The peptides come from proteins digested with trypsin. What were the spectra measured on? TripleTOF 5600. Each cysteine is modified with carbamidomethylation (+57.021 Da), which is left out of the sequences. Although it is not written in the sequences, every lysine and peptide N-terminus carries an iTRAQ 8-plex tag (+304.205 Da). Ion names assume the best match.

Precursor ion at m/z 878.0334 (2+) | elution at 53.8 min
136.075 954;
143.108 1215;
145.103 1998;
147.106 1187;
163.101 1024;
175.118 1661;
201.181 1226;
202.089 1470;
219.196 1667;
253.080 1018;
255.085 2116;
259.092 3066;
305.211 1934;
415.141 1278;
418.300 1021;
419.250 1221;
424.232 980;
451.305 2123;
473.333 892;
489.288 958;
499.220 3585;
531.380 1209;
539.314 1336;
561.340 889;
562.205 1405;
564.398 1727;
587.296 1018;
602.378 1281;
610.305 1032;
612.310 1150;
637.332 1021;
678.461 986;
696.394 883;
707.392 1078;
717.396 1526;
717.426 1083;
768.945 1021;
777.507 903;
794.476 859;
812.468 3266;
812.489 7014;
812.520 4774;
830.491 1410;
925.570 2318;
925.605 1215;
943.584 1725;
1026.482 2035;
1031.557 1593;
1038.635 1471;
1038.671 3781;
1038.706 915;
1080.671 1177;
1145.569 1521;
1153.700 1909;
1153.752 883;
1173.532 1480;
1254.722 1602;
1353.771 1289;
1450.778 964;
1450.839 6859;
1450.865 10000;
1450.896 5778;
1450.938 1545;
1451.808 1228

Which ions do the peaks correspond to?
* 812.489 = y8
* 1038.671 = y10
* 812.468 = b5-H2O
* 925.570 = y9
* 305.211 = tag ion
* 1153.700 = b8
* 943.584 = b6
* 175.118 = y1
* 1254.722 = y12
* 717.396 = b4
* 830.491 = b5
* 539.314 = internal PLIASG
* 1353.771 = y13
* 602.378 = b3
* 473.333 = a2
* 794.476 = y8-H2O

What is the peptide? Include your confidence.
PVTDLLPLIASGVR
Est. probability: 0.99

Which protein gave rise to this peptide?
Uncharacterized protein (Ahy_A04g017076, A0A445D9V9), residues 95 to 108.

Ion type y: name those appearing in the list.
y1, y8, y9, y10, y12 and y13.